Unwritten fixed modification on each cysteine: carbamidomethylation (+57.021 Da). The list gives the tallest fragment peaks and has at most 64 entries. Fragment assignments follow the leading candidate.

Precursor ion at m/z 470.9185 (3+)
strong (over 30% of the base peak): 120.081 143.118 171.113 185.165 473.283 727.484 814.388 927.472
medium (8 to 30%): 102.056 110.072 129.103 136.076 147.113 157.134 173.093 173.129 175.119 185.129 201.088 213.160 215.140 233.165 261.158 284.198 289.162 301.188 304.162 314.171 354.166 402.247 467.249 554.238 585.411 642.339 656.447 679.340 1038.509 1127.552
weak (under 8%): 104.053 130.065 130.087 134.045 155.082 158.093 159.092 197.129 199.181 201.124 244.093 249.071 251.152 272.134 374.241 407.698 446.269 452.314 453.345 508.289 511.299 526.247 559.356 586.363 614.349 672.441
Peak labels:
- 147.113: y1 +K
- 261.158: y2 +N
- 374.241: y3 +L
- 511.299: y4 +H
- 642.339: y5 +M
- 814.388: y7 +GD
- 407.698: y7++
- 927.472: y8 +L
- 1127.552: y10 +AE
- 171.113: b2 +GL
- 284.198: b3 +L
- 129.103: y1-H2O
- 130.087: y1-NH3
- 1038.509: y9-H2O
- 143.118: a2
- 314.171: internal LAE
- 102.056: imm(E)
- 104.053: imm(M)
- 110.072: imm(H)
Call: GLLAELGDMHLNK - 99%
Theoretical neutral mass: 1409.7337 Da
Mass error: -0.0 ppm
Explained intensity: 38%
Bonds covered: 9 of 12
From protein: Sec1 family transport protein, putative (Tb09.160.0680, Q38FX1)
Taxon: Trypanosoma brucei
Observed mass: 1409.734 Da
Residues the ladder does not order: G1-L2, A4-E5, G7-D8

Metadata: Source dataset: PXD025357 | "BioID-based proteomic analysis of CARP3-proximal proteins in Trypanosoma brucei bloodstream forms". This sample is of Trypanosoma brucei origin. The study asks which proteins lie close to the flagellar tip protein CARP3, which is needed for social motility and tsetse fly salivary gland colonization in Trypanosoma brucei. The sample: material: cells; time: bloodstream form. The digest was prepared with trypsin. Source instrument: Q Exactive. Fragment peaks have been charge-reduced to 1+ wherever their charge could be determined.